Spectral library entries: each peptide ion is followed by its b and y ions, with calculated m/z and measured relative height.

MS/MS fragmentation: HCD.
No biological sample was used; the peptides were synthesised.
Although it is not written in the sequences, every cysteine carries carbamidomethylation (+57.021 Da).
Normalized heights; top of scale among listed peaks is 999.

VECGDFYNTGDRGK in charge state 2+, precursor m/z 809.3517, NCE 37
147.113 30 y1
204.134 40 y2
229.118 420 b2
360.235 509 y3
389.149 120 b3
446.170 10 b4
455.723 50 y8++
475.262 50 y4
529.257 70 y9++
532.284 430 y5
561.197 80 b5
633.331 509 y6
695.296 220 y12++
708.266 40 b6
747.374 999 y7
759.818 40 y13++
910.438 999 y8
1057.506 779 y9
1172.533 220 y10
1229.555 579 y11
1389.585 400 y12
1518.628 30 y13

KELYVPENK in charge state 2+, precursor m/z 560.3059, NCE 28
147.113 90 y1
244.129 70 y4++
258.145 110 b2
261.156 360 y2
371.229 130 b3
390.198 30 y3
487.251 999 y4
534.292 90 b4
586.320 210 y5
633.361 420 b5
749.383 310 y6
859.456 220 b7
862.467 529 y7
973.499 100 b8
991.509 519 y8

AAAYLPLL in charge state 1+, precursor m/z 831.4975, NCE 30
214.119 60 b3
245.186 20 y2
342.239 999 y3
377.182 330 b4
455.323 150 y4
490.266 509 b5
587.319 80 b6
618.386 20 y5
700.403 90 b7

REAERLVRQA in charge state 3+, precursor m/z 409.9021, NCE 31
218.114 111 y2
286.151 370 b2
321.670 962 b5++
357.188 851 b3
371.738 518 y6++
374.215 530 y3
378.212 518 b6++
427.746 863 b7++
436.259 641 y7++
471.778 604 y8++
473.283 888 y4
486.231 826 b4
505.796 506 b8++
536.299 999 y9++
586.367 876 y5
854.484 148 b7

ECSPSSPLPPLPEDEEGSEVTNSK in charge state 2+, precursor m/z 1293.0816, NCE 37
147.113 80 y1
234.145 220 y2
290.081 180 b2
348.188 250 y3
377.113 220 b3
449.235 529 y4
474.165 90 b4
548.304 250 y5
561.197 30 b5
648.229 60 b6
677.346 100 y6
710.807 100 y13++
745.282 50 b7
764.378 110 y7
767.349 60 y14++
821.400 310 y8
858.366 110 b8
864.402 999 y16++
950.443 150 y9
955.419 60 b9
1079.485 290 y10
1165.556 30 b11
1194.512 170 y11
1420.607 859 y13
1533.692 70 y14
1630.744 160 y15
1727.797 869 y16

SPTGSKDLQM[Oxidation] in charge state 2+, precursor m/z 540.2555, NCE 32
166.053 999 y1
185.092 390 b2
286.140 70 b3
294.112 80 y2
343.161 60 b4
430.193 40 b5
457.733 30 b9++
496.740 300 y9++
558.288 30 b6
650.318 70 y5
673.315 120 b7
737.350 110 y6
786.399 140 b8
794.371 320 y7
895.419 480 y8
914.458 240 b9

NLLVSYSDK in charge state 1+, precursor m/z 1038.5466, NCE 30
147.113 80 y1
228.134 549 b2
262.140 140 y2
341.218 999 b3
349.172 320 y3
440.287 260 b4
512.235 400 y4
527.319 120 b5
599.267 979 y5
698.336 559 y6
811.420 300 y7
924.504 80 y8

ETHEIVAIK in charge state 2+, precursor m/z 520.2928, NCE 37
147.113 999 y1
231.098 20 b2
249.103 60 b4++
260.197 300 y2
305.645 10 b5++
331.234 230 y3
368.156 270 b3
405.248 450 y7++
430.302 140 y4
455.771 100 y8++
497.199 559 b4
543.386 160 y5
610.283 360 b5
672.429 260 y6
709.352 240 b6
780.389 180 b7
809.488 90 y7

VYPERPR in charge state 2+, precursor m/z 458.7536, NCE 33
175.119 90 y1
263.139 90 b2
272.172 80 y2
327.688 999 y5++
409.219 420 y6++
428.273 50 y3
557.315 20 y4
645.336 20 b5
654.368 699 y5
817.432 40 y6